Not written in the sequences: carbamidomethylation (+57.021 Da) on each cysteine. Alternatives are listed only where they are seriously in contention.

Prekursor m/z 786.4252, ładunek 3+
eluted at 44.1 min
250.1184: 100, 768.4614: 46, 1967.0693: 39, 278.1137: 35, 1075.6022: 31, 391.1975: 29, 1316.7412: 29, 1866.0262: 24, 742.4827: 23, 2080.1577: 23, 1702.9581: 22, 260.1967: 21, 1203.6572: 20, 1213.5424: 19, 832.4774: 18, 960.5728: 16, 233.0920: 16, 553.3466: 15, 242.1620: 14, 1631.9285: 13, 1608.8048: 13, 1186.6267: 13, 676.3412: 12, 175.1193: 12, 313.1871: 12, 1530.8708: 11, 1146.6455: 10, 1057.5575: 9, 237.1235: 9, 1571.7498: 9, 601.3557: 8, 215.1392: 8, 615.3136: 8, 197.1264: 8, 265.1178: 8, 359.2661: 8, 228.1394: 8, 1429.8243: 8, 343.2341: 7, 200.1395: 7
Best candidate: NYITYATTLLQDKGSSEIVLK
Posterior probability: 0.99
Next best: none
Elemental formula: C106H173N25O35 | Calculated mass: 2356.2526 Da | Error: +0.5 ppm | Cleavages seen: 14 of 20 | Residues whose order the peaks leave open: N1-Y2, G14-I18, L20-K21
Explained peaks:
  197.13 internal-IT-H2O
  215.14 internal-IT
  237.12 internal-TY-CO
  250.12 a2
  260.20 y2
  265.12 internal-TY
  278.11 b2
  359.27 y3
  391.20 b3
  832.48 y8
  960.57 y9
  1075.60 y10
  1186.63 y11-NH3
  1203.66 y11
  1316.74 y12
  1429.82 y13
  1530.87 y14
  1631.93 y15
  1702.96 y16
  1866.03 y17
  1967.07 y18
  2080.16 y19

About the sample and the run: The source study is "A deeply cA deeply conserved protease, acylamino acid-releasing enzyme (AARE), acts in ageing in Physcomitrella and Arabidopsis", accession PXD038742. Protease used: trypsin. The peptides were measured on Q Exactive.